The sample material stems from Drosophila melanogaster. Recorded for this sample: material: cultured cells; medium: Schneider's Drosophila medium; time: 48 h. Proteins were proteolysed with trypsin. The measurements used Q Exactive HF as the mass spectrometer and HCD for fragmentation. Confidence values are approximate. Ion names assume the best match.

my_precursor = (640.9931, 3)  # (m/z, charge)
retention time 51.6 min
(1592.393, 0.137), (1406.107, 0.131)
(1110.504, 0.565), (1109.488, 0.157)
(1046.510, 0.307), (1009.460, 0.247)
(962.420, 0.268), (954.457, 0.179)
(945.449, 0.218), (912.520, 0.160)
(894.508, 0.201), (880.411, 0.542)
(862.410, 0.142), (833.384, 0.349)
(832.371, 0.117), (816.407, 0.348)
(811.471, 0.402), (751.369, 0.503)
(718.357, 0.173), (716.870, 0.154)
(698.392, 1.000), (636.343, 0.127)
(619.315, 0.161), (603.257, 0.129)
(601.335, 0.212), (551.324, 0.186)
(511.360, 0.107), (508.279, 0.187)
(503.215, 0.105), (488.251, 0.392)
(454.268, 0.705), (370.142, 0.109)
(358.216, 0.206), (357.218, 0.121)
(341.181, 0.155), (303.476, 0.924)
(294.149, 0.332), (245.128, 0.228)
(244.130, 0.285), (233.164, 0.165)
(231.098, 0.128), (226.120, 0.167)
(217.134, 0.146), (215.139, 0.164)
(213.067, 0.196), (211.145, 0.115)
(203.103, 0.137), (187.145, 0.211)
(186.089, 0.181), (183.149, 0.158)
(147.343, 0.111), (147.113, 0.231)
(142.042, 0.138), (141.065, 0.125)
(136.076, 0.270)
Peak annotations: y1 +K (147.113); y2 +M[Oxidation] (294.149); y4 +TL (508.279); y5 +Q (636.343); y6 +D (751.369); y7 +E (880.411); y8 +E (1009.460); y9 +T (1110.504); b2 +KD (244.130); b3 +P (341.181); b4 +I (454.268); b5 +P (551.324); b6 +F (698.392); b7 +L (811.471); b8 +T (912.520); y5-NH3 (619.315); y7-CH4SO (816.407); y7-H2O (862.410); y9-CH4SO (1046.510); b2-H2O (226.120); b8-H2O (894.508); internal PI-CO (183.149); internal LT-CO (187.145); internal TE-CO (203.103); internal PI (211.145); internal LT (215.139); internal PF-CO (217.134); internal TE (231.098); internal PF (245.128); internal IPF (358.216)
Sequence: KDPIPFLTEEDQTLM[Oxidation]K (prob. 99%)
Elemental formula: C85H137N19O29S
Calculated monoisotopic mass: 1919.9550 Da
Precursor error: +1.3 ppm
Explained intensity: 62%
Measured neutral mass: 1919.957 Da
Order not shown by the fragments: K1-D2, T13-L14